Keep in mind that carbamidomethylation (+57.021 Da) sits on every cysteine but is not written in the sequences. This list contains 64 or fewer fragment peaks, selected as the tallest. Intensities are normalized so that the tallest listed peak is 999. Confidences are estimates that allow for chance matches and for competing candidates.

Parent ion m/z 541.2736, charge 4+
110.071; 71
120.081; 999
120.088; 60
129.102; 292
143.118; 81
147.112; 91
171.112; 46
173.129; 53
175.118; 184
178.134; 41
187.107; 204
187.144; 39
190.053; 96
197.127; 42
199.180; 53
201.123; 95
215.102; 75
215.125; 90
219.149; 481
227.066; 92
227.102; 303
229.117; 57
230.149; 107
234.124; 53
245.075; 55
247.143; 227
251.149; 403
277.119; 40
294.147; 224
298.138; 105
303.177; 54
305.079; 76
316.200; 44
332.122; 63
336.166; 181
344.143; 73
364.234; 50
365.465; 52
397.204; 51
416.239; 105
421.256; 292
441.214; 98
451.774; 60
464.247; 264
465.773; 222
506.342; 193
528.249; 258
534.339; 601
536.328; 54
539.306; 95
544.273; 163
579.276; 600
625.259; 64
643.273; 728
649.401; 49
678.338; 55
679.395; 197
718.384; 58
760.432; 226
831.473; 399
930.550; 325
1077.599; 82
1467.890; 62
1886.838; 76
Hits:
* LHLGIPEAVFVEDVDSFM[Oxidation]K: 0.99
PTMs: oxidation on M18 | Molecular formula: C99H152N22O30S | Mass error: -5.2 ppm | Backbone bonds with an ion: 14 of 18 | From protein: Prefoldin subunit 3 (VBP1, P61758) | Residues: 21-39 | Order taken from the database: L1-H2, V11-V14
Fragment assignments:
110.071; 71 H immonium
120.081; 999 F immonium
120.088; 60 n/a
129.102; 292 y1-H2O+
143.118; 81 internal LG-CO
147.112; 91 y1+
171.112; 46 internal LG
173.129; 53 n/a
175.118; 184 n/a
178.134; 41 n/a
187.107; 204 internal DV-CO
187.144; 39 n/a
190.053; 96 n/a
197.127; 42 n/a
199.180; 53 n/a
201.123; 95 internal VE-CO
215.102; 75 internal DV
215.125; 90 n/a
219.149; 481 internal VF-CO
227.066; 92 internal ED-H2O
227.102; 303 internal PE
229.117; 57 internal VE
230.149; 107 y2-CH4SO+
234.124; 53 n/a
245.075; 55 internal ED
247.143; 227 internal VF
251.149; 403 b2+
277.119; 40 y2-NH3+
294.147; 224 y2+
298.138; 105 internal PEA
303.177; 54 n/a
305.079; 76 n/a
316.200; 44 b6++
332.122; 63 n/a
336.166; 181 n/a
344.143; 73 internal VED
364.234; 50 b3+
365.465; 52 n/a
397.204; 51 internal GIPE
416.239; 105 b8++
421.256; 292 b4+
441.214; 98 y3+
451.774; 60 n/a
464.247; 264 y4-CH4SO+
465.773; 222 b9++
506.342; 193 a5+
528.249; 258 y4+
534.339; 601 b5+
536.328; 54 n/a
539.306; 95 b10++
544.273; 163 internal PEAVF
579.276; 600 y5-CH4SO+
625.259; 64 y5-H2O+
643.273; 728 y5+
649.401; 49 n/a
678.338; 55 n/a
679.395; 197 n/a
718.384; 58 n/a
760.432; 226 b7+
831.473; 399 b8+
930.550; 325 b9+
1077.599; 82 b10+
1467.890; 62 n/a
1886.838; 76 n/a

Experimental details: organism=Homo sapiens. Protease for the digest: trypsin. Fragmented using HCD.